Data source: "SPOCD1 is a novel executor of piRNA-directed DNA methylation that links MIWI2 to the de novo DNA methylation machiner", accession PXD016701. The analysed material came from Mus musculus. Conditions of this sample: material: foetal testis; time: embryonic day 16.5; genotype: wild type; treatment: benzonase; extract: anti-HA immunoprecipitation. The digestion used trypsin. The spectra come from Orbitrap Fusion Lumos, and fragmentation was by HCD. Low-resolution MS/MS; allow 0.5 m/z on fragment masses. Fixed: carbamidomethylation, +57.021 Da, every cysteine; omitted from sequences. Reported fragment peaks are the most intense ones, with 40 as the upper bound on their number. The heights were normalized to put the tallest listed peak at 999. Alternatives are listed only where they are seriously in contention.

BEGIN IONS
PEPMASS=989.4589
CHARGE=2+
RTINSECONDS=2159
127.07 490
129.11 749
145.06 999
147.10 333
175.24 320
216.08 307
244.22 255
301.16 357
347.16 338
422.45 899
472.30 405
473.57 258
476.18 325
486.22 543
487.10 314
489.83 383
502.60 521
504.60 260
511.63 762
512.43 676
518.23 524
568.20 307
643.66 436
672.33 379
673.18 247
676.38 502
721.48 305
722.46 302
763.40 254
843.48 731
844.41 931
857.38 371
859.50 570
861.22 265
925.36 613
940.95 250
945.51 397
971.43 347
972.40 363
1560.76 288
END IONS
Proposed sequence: DSSKSQGSGLSSGGAGEGQGPK
Confidence: fairly confident
Mods: none; Monoisotopic mass: 1976.9035 Da; Matched intensity: 18%; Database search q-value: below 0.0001; Neutral mass: 1976.903 Da; Order not shown by the fragments: D1-K4, S5-S12, G13-A15, G16-E17, G18-Q19
Annotated peaks:
ion	m/z
y1-H2O+	129.11
y1+	147.10
y2+	244.22
y3+	301.16
y5+	486.22
y7+	672.33
y10+	857.38
y18+	1560.76